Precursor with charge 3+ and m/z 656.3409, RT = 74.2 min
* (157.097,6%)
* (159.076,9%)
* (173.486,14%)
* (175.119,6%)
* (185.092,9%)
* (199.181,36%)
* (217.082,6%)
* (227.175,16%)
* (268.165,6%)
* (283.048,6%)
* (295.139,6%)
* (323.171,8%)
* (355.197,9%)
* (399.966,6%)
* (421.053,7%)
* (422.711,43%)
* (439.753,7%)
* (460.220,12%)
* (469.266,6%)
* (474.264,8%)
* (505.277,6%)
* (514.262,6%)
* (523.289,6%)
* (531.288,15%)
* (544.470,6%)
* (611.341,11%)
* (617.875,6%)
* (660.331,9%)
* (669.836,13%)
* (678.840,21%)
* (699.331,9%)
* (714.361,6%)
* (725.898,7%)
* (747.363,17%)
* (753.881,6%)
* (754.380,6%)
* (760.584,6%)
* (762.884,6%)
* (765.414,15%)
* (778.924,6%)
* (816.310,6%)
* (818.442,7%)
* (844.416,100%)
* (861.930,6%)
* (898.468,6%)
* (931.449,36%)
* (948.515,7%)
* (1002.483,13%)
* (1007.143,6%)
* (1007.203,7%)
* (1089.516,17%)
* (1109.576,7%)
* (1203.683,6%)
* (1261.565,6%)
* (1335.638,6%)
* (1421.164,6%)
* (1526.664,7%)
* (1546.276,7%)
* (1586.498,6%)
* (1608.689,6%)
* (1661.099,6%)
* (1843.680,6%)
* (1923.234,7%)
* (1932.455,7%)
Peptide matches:
* LLSEPAPGISASPSEENLR | almost certain, 99%
Calculated mass: 1966.0007 Da
Precursor mass error: +0.1 ppm
Explained intensity: 65%
Bond coverage: 13 of 18
Neutral mass: 1966.001 Da
What each peak is:
m/z 157.097: int(SP-CO)
m/z 159.076: int(SA)
m/z 175.119: y(1)
m/z 185.092: int(SP)
m/z 199.181: a(2)
m/z 217.082: int(SE)
m/z 227.175: b(2)
m/z 268.165: int(PGI)
m/z 323.171: int(PAPG)
m/z 355.197: int(PGIS)
m/z 422.711: y(7)(2+)
m/z 514.262: y(4)-NH3
m/z 523.289: int(PAPGIS)
m/z 531.288: y(4)
m/z 611.341: b(6)
m/z 660.331: y(5)
m/z 669.836: y(13)-H2O(2+)
m/z 678.840: y(13)(2+)
m/z 714.361: y(14)(2+)
m/z 747.363: y(6)
m/z 753.881: y(15)-H2O(2+)
m/z 754.380: y(15)-H2O(2+) iso1
m/z 762.884: y(15)(2+)
m/z 765.414: b(8)
m/z 844.416: y(7)
m/z 931.449: y(8)
m/z 1002.483: y(9)
m/z 1089.516: y(10)

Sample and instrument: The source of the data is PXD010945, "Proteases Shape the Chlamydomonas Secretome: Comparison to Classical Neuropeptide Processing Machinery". Sample source (organism): Chlamydomonas reinhardtii. Recorded for this sample: material: soluble secretome of mating gametes; extract: SDS-PAGE gel slice, tryptic digest. Cleaved with trypsin. Spectra were acquired on Orbitrap Fusion.